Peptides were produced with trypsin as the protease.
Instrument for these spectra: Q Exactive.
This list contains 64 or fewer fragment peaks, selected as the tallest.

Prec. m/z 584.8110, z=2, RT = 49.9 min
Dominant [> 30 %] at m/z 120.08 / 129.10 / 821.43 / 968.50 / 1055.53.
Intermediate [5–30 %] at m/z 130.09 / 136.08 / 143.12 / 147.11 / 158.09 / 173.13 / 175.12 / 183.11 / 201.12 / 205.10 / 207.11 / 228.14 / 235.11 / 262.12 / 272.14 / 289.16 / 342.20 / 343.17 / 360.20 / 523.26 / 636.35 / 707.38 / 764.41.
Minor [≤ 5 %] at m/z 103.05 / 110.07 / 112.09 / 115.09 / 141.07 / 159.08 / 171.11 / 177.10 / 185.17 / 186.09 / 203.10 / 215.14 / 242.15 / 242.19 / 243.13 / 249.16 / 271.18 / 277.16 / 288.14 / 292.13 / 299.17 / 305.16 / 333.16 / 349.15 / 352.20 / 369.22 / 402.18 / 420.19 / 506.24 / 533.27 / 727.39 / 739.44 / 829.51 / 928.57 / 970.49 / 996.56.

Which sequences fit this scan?
ISFGGALYAGGR (99%)

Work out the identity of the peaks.
imm. R-NH3 = 112.09, imm. F = 120.08, imm. Y = 136.08, y1-NH3 = 158.09, a2 = 173.13, y1 = 175.12, internal-FG-CO = 177.10, b2-H2O = 183.11, internal-GGA = 186.09, b2 = 201.12, internal-FG = 205.10, internal-SF-CO = 207.11, internal-SF = 235.11, internal-GAL = 242.15, internal-LY-CO = 249.16, internal-FGG = 262.12, y3-NH3 = 272.14, internal-LY = 277.16, y3 = 289.16, internal-SFG = 292.13, internal-GGAL = 299.17, internal-FGGA = 333.16, y4-NH3 = 343.17, internal-SFGG = 349.15, y4 = 360.20, y5-NH3 = 506.24, y5 = 523.26, b6 = 533.27, y6 = 636.35, y7 = 707.38, y8 = 764.41, y9 = 821.43, y10 = 968.50, y11 = 1055.53

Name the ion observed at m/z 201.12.
The peak at m/z 201.12 is assigned to b2, which represents the first 2 residues (IS), charge 1+.